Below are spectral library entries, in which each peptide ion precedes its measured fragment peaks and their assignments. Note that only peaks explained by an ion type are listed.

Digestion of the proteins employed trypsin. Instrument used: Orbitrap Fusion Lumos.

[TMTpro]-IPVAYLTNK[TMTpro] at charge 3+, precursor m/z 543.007
136.075 53 imm(Y)
207.112 3 internal-AY-CO
215.138 3 internal-LT
235.107 2 internal-AY
249.159 4 internal-YL-CO
268.165 2 internal-PVA
277.154 2 internal-YL
305.214 14 tag ion
333.709 3 y3 2+
378.201 2 internal-YLT
381.246 3 y4-H2O 2+
390.303 13 a1
418.298 100 b1
431.226 2 internal-PVAY
451.320 29 y1
462.777 1 y5-H2O 2+
515.349 3 b2
548.333 7 y2-NH3
565.362 37 y2
586.422 6 a3
614.419 42 b3
649.384 7 y3-NH3
657.462 4 a4
666.410 48 y3
685.456 91 b4
761.481 4 y4-H2O
762.466 2 y4-NH3
779.493 7 y4
820.523 6 a5
848.518 31 b5
961.599 2 b6
Confidence: 99%

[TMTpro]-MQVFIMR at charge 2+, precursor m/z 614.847
120.080 70 imm(F)
175.119 90 y1
289.132 32 y2-NH3
305.214 38 tag ion
306.160 14 y2
419.242 17 y3
436.254 50 b1
564.311 75 b2
566.310 18 y4
635.387 17 a3
663.380 99 b3
665.375 27 y5
793.437 40 y6
810.450 100 b4
923.531 28 b5
Confidence: 99%

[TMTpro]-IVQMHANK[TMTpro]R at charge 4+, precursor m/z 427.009
110.071 16 imm(H)
209.103 3 internal-HA
228.134 2 internal-VQ
269.106 4 internal-MH
305.214 19 tag ion
310.524 12 y5 3+
361.235 3 y3 2+
390.303 26 a1
396.754 29 y4 2+
418.298 100 b1
456.770 4 y5-NH3 2+
465.283 46 y5 2+
489.369 3 a2
517.366 46 b2
530.803 35 y6 2+
586.320 21 y7-NH3 2+
594.832 20 y7 2+
617.430 3 a3
644.366 18 y8 2+
645.425 25 b3
704.438 2 y3-NH3
776.465 8 b4
792.500 3 y4
929.557 1 y5
Confidence: 99%

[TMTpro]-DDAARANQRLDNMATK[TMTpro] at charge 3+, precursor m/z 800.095
305.213 2 tag ion
420.240 9 b1
451.320 8 y1
535.267 15 b2
552.367 7 y2
622.008 23 y14 3+
623.406 7 y3
651.844 4 b9 2+
660.351 26 y15 3+
677.340 2 b4
757.389 14 b11-NH3 2+
765.900 55 b11 2+
794.093 32 p-H2O 3+
794.422 100 p-NH3 3+
822.919 6 b12 2+
868.488 18 y5
932.509 11 y14 2+
990.023 8 y15 2+
1530.787 6 b11
Confidence: 99%